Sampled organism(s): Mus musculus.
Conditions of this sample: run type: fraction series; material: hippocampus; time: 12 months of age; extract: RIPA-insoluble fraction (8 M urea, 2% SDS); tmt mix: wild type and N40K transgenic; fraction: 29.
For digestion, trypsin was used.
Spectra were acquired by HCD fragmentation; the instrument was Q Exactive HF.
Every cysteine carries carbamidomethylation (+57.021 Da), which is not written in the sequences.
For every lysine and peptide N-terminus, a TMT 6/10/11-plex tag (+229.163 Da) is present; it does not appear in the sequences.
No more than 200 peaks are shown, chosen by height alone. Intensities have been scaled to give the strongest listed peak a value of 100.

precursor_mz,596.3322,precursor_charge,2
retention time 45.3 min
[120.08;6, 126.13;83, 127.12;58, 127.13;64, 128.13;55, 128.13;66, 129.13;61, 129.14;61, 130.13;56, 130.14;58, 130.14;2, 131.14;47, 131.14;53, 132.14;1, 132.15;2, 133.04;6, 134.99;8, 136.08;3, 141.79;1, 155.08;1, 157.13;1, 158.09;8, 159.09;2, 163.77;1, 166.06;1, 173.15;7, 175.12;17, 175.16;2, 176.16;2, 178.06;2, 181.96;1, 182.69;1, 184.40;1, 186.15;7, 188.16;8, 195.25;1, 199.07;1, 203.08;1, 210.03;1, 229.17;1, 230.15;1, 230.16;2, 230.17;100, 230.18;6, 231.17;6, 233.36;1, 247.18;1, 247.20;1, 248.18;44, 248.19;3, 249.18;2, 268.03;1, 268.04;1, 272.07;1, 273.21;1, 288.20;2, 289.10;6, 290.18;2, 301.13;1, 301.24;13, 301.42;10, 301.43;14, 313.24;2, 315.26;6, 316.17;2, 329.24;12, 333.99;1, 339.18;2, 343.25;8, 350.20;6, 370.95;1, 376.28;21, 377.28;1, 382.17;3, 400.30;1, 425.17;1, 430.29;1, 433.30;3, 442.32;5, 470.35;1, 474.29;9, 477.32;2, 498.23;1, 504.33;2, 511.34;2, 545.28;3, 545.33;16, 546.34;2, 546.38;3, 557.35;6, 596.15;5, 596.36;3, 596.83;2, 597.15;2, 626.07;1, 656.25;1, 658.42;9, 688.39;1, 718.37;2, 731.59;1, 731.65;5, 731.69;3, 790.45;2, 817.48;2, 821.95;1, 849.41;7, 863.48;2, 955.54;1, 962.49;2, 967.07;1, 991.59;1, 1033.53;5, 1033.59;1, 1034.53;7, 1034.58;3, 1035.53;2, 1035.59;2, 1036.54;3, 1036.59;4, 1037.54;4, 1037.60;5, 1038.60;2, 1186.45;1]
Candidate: IMALCQAR [fairly confident]
Modifications: only the fixed ones
Monoisotopic mass: 1190.6467 Da
Mass error: +2.7 ppm
Cleavages seen: 5 of 7
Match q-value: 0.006
From protein: Translation factor Guf1, mitochondrial (Guf1, Q8C3X4)
Protein positions: 470-477
Species: Mus musculus
Residues the ladder does not order: C5-A7
Fragment assignments:
y1 175.12
y6 718.37
y7 849.41
b1 343.25
b2 474.29
b3 545.33
b4 658.42
y1-NH3 158.09
a1 315.26
immonium C(cam) 133.04
cleaved tag 230.17
tag reporter 126.13
tag reporter 127.12
tag reporter 127.13
tag reporter 128.13
tag reporter 128.13
tag reporter 129.13
tag reporter 129.14
tag reporter 130.13
tag reporter 130.14
tag reporter 130.14
tag reporter 131.14
tag reporter 131.14
tag reporter iso1 132.14
tag reporter iso1 132.15
cleaved tag iso1 231.17
b3 iso1 546.34